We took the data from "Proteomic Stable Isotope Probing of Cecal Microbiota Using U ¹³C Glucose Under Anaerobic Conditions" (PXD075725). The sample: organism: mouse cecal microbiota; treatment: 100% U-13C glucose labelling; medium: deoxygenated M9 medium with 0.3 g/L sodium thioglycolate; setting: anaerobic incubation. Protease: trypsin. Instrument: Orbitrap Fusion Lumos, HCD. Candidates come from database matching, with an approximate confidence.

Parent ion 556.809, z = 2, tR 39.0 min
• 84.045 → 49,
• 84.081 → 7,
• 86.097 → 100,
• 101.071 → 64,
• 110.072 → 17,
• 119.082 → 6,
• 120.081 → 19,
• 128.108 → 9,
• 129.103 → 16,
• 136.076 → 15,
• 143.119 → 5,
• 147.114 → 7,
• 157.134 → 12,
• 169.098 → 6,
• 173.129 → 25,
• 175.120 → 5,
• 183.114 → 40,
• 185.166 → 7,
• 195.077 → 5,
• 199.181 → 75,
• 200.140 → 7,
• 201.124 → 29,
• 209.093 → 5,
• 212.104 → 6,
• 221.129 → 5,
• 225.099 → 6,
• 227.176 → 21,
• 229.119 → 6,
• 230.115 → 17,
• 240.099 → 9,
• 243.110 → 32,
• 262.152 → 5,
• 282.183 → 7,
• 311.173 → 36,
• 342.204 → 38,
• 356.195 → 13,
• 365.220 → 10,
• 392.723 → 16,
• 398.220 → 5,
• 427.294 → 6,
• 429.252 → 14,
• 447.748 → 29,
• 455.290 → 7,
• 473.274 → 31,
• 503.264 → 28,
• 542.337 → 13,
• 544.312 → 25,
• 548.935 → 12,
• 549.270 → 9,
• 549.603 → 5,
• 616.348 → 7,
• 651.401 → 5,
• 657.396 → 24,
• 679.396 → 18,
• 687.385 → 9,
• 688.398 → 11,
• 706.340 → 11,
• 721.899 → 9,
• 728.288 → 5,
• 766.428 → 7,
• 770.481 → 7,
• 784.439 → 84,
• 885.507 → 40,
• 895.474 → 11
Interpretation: VTQPAIFLHS (prob. 0.99)
Formula: C52H81N13O14
Theoretical neutral mass: 1111.6026 Da
Intensity explained: 60%
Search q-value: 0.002
Peptide ends: one end was not made by the enzyme
Order taken from the database: V1-T2, H9-S10
Labelled peaks: L/I immonium = 86.10; y7 = 784.44; Q immonium = 101.07; Q-NH3 immonium = 84.05; b2-H2O = 183.11; b3-H2O = 311.17; y2 = 243.11; y8-H2O(2+) = 447.75; b2 = 201.12; y4 = 503.26; a2 = 173.13; F immonium = 120.08; int PAIFLH = 679.40; H immonium = 110.07; int TQ = 230.12; y7(2+) = 392.72; int PAIF = 429.25; y3 = 356.20; int PAIFL = 542.34; y8-NH3 = 895.47; y6 = 687.39; y7-H2O = 766.43; int PAI = 282.18; y5 = 616.35; y2-H2O = 225.10; int TQ-H2O = 212.10; int PA = 169.10; int FLH = 398.22